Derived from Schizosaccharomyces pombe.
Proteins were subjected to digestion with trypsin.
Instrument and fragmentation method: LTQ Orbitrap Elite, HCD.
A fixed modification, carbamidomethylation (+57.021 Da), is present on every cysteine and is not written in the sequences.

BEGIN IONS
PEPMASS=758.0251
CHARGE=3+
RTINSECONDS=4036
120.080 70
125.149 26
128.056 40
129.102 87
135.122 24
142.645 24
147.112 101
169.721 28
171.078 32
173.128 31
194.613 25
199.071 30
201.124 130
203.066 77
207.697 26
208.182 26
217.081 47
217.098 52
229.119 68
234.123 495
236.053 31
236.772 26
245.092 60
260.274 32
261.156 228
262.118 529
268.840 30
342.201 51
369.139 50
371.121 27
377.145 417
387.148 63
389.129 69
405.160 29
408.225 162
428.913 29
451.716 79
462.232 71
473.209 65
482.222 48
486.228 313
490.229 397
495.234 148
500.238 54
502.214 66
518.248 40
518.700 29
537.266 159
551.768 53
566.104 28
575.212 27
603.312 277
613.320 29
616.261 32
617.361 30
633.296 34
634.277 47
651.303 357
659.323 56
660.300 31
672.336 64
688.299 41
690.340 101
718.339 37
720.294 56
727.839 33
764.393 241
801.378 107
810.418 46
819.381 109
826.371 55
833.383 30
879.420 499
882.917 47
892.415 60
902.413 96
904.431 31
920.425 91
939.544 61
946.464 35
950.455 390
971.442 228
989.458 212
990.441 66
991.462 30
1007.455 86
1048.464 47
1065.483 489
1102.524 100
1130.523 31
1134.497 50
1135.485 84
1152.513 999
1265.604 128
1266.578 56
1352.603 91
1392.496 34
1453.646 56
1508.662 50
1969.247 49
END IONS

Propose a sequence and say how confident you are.
NFDIISETSLSDADLNEFNK [very strong]

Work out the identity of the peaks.
147.11 y1 +K
261.16 y2 +N
408.23 y3 +F
537.27 y4 +E
651.30 y5 +N
764.39 y6 +L
879.42 y7 +D
950.46 y8 +A
1065.48 y9 +D
1152.51 y10 +S
1265.60 y11 +L
633.30 y11^2+
262.12 b2 +NF
377.15 b3 +D
490.23 b4 +I
603.31 b5 +I
690.34 b6 +S
819.38 b7 +E
920.43 b8 +T
1007.46 b9 +S
1508.66 b14
129.10 y1-H2O
634.28 y5-NH3
1048.46 y9-NH3
1134.50 y10-H2O
1135.49 y10-NH3
718.34 y13-H2O^2+
826.37 y15-H2O^2+
882.92 y16-H2O^2+
245.09 b2-NH3
672.34 b6-H2O
801.38 b7-H2O
989.46 b9-H2O
990.44 b9-NH3
234.12 a2
462.23 a4
173.13 internal IS-CO
199.07 internal SE-H2O
201.12 internal IS
203.07 internal SD
217.08 internal SE
229.12 internal DI
342.20 internal DII
389.13 internal SDAD
405.16 internal SETS
120.08 Imm-F

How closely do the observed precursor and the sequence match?
Theory gives m/z 758.0254; the error is then -0.4 ppm.

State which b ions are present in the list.
b2, b3, b4, b5, b6, b7, b8, b9 and b14.